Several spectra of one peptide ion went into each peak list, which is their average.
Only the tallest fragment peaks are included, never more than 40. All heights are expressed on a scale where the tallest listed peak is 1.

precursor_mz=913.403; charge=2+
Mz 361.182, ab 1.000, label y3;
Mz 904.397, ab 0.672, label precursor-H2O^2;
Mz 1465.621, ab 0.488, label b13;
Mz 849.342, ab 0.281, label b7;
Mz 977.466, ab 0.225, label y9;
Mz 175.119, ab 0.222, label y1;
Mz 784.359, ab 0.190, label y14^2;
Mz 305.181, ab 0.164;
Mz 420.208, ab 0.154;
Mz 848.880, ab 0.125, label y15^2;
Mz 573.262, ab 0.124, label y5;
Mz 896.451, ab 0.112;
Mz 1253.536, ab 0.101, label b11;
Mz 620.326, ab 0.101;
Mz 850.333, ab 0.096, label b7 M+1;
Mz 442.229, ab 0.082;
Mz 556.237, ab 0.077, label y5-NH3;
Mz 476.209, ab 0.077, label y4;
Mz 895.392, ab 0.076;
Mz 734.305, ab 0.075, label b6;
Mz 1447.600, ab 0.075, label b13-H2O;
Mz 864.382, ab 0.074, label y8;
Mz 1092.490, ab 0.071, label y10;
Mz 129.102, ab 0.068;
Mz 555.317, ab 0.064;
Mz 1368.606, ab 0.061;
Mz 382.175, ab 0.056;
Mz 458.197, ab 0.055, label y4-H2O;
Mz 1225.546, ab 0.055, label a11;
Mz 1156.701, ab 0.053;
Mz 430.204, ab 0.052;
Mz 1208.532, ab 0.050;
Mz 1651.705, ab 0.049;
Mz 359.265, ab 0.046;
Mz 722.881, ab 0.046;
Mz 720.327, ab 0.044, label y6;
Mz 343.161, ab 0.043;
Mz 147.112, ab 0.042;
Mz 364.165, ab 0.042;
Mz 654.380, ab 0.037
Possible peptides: {"EEGFRDDIGSFPN(deam)GER": 0.99}
Mods: deamidation on N13
Elemental formula: C77H112N22O30
Explained intensity: 75%
Backbone bonds with an ion: 10 of 15

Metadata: Species: Escherichia coli. Fragmentation technique: HCD.